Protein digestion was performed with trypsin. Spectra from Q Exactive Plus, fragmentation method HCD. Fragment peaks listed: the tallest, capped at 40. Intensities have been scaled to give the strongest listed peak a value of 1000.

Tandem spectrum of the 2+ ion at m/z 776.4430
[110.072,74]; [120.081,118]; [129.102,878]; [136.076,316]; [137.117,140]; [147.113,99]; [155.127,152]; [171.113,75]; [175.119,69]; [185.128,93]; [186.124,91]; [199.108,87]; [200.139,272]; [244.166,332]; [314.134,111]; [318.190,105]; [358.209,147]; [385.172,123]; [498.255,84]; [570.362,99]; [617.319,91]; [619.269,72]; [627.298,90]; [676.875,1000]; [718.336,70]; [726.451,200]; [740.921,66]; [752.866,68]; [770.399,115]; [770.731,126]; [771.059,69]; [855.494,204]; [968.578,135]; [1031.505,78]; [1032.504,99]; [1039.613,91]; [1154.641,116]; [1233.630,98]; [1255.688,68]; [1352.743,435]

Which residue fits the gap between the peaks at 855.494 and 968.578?
Peak-to-peak difference 113.084; matches leucine or isoleucine (L/I), residue mass 113.084.

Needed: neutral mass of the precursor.
1550.871 Da, obtained as 2 × (m/z − 1.00728).

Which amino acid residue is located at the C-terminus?
K (lysine).

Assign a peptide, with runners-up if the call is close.
AKPTDALQ(deam)GVVLNPK
Chance of being right: 0.99

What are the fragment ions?
y1-H2O (129.10) | y1 (147.11) | internal-PT-CO (171.11) | internal-AL (185.13) | internal-PT (199.11) | b2 (200.14) | y2 (244.17) | internal-PTD (314.13) | y3 (358.21) | internal-PTDA (385.17) | internal-PTDAL (498.26) | y5 (570.36) | internal-PTDALQ(deam) (627.30) | y13^2 (676.88) | y7 (726.45) | y14^2 (740.92) | y8 (855.49) | y9 (968.58) | y10 (1039.61) | y11 (1154.64) | y12 (1255.69) | y13 (1352.74)

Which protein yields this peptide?
ATPase family AAA domain-containing protein 3A homolog (bor, Q9VEX6), residues 315 to 329.